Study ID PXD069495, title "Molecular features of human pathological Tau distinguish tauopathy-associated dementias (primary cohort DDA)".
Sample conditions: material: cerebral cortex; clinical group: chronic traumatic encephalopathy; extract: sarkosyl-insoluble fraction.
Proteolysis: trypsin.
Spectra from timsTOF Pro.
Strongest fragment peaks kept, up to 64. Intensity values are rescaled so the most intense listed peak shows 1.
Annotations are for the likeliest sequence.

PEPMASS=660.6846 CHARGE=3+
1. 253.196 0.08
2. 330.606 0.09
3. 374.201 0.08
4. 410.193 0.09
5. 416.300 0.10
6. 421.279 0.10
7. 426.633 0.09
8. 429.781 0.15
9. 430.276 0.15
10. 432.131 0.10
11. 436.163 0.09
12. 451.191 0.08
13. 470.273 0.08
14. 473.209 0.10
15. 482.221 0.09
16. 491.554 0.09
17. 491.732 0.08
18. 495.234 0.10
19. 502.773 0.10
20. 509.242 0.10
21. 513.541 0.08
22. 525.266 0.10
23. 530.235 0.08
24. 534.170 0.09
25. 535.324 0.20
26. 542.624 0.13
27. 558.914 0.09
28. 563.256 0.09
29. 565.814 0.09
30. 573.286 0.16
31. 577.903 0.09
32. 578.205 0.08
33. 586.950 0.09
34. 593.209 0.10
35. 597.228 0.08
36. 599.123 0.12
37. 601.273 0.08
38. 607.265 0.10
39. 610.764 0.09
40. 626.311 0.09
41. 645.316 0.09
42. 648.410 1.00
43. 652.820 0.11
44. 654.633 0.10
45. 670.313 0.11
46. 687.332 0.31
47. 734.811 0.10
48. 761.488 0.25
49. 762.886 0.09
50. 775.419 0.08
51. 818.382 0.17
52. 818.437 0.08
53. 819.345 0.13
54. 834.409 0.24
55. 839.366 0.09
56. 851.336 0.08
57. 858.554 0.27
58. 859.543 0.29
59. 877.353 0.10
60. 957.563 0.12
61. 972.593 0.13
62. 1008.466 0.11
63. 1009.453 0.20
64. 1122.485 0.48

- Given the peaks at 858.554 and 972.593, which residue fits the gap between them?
  The peaks are 114.039 apart, matching asparagine (N) with residue mass 114.043.

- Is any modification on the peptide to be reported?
  Yes. To be listed: propionamide on C8.

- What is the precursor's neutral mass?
  Neutral mass: 1979.032 Da; formula: (m/z − 1.00728) × 3.

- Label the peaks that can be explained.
  y4 535.324, y5 +I 648.410, y6 +I 761.488, y7 +P 858.554, y7 2+ 429.781, y8 +N 972.593, y13 2+ 818.437, b5 573.286, b6 +N 687.332, b7 +F 834.409, b9 +C[Propionamide]N 1122.485, b6-NH3 670.313, b10-H2O 2+ 601.273

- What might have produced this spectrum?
  SKELDNFC[Propionamide]NPIIYKPK - firm, 99%

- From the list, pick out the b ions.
  b5, b6, b7 and b9.

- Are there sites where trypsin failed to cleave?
  The enzyme failed to cut after K2, giving a count of 1.

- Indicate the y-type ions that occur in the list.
  y4, y5, y6, y7, y8 and y13.